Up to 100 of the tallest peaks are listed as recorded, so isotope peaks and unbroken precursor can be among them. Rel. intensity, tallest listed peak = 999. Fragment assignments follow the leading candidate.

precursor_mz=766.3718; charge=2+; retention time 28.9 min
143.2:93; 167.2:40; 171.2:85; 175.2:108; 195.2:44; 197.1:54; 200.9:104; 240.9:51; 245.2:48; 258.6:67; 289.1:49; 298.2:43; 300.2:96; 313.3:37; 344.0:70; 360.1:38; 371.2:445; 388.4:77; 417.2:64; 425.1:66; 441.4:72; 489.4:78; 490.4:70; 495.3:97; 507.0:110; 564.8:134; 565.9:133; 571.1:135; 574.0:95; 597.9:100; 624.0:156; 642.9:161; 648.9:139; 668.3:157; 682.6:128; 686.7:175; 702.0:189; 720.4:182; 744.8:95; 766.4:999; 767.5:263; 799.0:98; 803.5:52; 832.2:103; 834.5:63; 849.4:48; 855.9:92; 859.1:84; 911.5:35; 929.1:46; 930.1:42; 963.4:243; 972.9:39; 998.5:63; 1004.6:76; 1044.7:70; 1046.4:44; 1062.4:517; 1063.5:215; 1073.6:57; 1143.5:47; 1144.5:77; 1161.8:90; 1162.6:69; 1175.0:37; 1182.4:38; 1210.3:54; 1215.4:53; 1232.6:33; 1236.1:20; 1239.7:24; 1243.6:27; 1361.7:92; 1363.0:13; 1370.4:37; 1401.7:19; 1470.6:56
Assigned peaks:
- y(1) +R, 175.2
- y(2) +N, 289.1
- y(6), 720.4
- y(7) +E, 849.4
- y(8) +N, 963.4
- y(9) +V, 1062.4
- y(11) +AV, 1232.6
- y(12) +E, 1361.7
- b(2) +AV, 171.2
- b(3) +E, 300.2
- b(4) +A, 371.2
- b(12), 1243.6
- a(2), 143.2
- y(9) iso1, 1063.5
Candidates: {"AVEAVVNEQSSENR": "99%"}
Cleavages seen: 9 of 13; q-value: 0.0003; Protein's organism: Danio rerio; Neutral mass: 1530.729 Da; Order not shown by the fragments: A1-V2, Q9-E12

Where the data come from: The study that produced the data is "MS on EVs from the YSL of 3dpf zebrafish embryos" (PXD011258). Sample organism: Danio rerio. The sample: material: extracellular vesicles. Peptides were produced with trypsin as the protease. Spectra from LTQ Orbitrap, fragmentation method HCD. Expect fragment mass errors of up to 0.5 m/z.